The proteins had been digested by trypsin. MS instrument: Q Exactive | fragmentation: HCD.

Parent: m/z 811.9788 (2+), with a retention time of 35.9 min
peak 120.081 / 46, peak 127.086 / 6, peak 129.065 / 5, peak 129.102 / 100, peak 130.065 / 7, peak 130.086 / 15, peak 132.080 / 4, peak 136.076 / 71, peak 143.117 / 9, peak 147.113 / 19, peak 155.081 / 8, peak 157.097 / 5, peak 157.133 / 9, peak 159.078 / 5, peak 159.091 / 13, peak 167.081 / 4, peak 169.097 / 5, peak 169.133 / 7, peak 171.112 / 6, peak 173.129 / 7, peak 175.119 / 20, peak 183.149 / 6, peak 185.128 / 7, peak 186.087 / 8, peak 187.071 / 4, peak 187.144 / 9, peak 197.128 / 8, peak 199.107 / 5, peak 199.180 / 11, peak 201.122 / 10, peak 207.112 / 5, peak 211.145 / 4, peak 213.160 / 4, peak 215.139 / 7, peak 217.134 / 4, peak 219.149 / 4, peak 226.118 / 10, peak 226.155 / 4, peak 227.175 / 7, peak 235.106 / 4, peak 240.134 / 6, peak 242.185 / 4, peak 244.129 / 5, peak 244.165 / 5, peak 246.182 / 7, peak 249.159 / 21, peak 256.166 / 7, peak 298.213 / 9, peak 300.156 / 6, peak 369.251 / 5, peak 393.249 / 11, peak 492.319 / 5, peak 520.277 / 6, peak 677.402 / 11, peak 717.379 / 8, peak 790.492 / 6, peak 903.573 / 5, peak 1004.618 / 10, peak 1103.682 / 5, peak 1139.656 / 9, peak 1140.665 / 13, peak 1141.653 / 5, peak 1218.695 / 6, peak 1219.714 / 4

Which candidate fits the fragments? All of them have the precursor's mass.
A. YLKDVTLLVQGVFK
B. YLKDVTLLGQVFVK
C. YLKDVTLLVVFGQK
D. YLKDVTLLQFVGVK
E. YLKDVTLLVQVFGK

The peptide is YLKDVTLLGQVFVK (B). b and y ions with a match: 9 for A, 11 for B, 8 for C, 9 for D and 8 for E.

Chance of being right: 99%
Fragment matches: 120.081 = Imm-F, 129.102 = y1-H2O, 130.086 = y1-NH3, 136.076 = Imm-Y, 147.113 = y1, 246.182 = y2, 249.159 = a2, 393.249 = y3, 492.319 = y4, 520.277 = b4, 677.402 = y6, 790.492 = y7, 903.573 = y8, 1004.618 = y9, 1103.682 = y10, 1218.695 = y11